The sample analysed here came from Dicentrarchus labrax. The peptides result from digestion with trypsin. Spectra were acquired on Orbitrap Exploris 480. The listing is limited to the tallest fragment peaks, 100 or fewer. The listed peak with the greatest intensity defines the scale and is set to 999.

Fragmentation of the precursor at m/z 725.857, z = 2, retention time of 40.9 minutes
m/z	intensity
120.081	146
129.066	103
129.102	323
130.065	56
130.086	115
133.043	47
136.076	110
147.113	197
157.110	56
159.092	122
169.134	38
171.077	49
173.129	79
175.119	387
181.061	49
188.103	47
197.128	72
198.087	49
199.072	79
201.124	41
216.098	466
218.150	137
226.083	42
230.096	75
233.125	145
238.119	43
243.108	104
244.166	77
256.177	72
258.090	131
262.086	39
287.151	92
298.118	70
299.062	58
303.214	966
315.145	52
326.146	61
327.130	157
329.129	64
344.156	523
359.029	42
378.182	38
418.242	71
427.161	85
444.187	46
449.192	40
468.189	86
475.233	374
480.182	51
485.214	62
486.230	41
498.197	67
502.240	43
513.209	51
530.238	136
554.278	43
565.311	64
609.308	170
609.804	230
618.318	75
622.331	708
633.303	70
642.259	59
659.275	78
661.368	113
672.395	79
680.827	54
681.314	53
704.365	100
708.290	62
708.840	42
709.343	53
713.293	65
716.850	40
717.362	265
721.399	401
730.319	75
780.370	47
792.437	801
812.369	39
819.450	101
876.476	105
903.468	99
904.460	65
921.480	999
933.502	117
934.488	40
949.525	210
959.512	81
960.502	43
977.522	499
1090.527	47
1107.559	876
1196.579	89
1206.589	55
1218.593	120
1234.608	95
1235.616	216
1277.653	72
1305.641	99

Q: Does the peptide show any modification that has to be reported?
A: No modifications to list.

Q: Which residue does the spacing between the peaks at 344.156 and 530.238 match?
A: The residue mass of tryptophan (W) is 186.079, which matches the gap of 186.082.

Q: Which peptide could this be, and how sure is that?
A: TNQWEAVGFDKR
P(correct): 99%

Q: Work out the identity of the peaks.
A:
120.081 immonium F
157.110 y(1)-H2O
159.092 immonium W
175.119 y(1)
188.103 a(2)
198.087 b(2)-H2O
199.072 b(2)-NH3
216.098 b(2)
243.108 internal-NQ
287.151 internal-QW-CO
303.214 y(2)
315.145 internal-QW
326.146 b(3)-H2O
327.130 b(3)-NH3
344.156 b(3)
418.242 y(3)
444.187 internal-QWE
502.240 a(4)
513.209 b(4)-NH3
530.238 b(4)
554.278 y(9)++
565.311 y(4)
609.308 y(10)-H2O++
609.804 y(10)-NH3++
618.318 y(10)++
622.331 y(5)
659.275 b(5)
713.293 b(6)-NH3
716.850 precursor-H2O++
721.399 y(6)
730.319 b(6)
792.437 y(7)
903.468 y(8)-H2O
904.460 y(8)-NH3
921.480 y(8)
1090.527 y(9)-NH3
1107.559 y(9)
1218.593 y(10)-NH3
1235.616 y(10)

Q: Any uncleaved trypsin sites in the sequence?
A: 1, namely after K11.